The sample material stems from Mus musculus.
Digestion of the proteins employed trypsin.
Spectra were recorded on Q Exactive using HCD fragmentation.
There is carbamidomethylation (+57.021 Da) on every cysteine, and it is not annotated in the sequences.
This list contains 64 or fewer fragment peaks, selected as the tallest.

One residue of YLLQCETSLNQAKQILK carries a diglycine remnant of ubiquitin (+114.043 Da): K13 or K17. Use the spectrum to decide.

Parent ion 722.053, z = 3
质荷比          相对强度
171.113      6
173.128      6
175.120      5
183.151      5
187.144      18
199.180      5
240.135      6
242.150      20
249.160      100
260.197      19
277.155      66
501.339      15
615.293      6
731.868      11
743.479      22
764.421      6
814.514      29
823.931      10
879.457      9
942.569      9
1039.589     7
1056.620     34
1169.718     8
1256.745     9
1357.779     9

y3^2 at 187.144, y2 at 260.197 and y4 at 501.339 can be explained by K13 but not by K17. Position of the modification: K13. Written out: YLLQCETSLNQAK[GG]QILK.

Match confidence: 0.99
Ions assigned: 260.197 y2, 187.144 y3^2, 501.339 y4, 743.479 y5, 814.514 y6, 942.569 y7, 1056.620 y8, 1256.745 y10, 1357.779 y11, 823.931 y13^2, 277.155 b2, 1039.589 y8-17, 879.457 y14-17^2, 249.160 a2, 242.150 internal LQ